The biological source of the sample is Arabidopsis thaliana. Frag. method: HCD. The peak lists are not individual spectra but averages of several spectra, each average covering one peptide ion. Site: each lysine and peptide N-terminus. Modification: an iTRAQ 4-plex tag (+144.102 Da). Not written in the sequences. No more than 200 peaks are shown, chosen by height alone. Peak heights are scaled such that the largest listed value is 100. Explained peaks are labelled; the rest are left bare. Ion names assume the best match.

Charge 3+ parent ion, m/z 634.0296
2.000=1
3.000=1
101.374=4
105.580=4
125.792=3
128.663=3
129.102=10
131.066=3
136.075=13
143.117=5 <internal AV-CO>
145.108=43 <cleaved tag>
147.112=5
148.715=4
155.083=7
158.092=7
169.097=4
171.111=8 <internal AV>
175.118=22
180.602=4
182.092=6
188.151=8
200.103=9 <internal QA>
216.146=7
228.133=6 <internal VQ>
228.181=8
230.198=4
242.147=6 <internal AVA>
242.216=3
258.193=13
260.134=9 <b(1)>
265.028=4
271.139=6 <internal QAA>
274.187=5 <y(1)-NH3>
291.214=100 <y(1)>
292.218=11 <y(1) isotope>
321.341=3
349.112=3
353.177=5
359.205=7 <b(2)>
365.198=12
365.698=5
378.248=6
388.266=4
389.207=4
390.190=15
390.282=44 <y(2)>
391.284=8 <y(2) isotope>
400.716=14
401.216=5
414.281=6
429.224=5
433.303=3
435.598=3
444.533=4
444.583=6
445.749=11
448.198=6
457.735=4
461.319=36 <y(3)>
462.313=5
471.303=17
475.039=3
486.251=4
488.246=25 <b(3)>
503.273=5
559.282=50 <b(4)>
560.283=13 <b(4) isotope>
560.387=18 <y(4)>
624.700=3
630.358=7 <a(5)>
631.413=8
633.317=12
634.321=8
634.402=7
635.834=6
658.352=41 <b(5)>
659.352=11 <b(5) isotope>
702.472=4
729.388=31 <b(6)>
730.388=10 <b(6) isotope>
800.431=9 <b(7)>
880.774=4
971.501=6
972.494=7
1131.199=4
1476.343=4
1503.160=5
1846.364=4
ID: DVEAVAAGGGVQAAVAVK (99%)
PTMs: only the fixed ones | Molecular formula: C77[13C]6H142N22[15N]2O26 | Matched intensity: 57% | Protein: Dihydrolipoyllysine-residue acetyltransferase component 5 of pyruvate dehydrogenase complex, chloroplastic (EMB3003, Q9C8P0) | Protein positions: 216-233 | Taxon: Arabidopsis thaliana | Order not shown by the fragments: G8-A14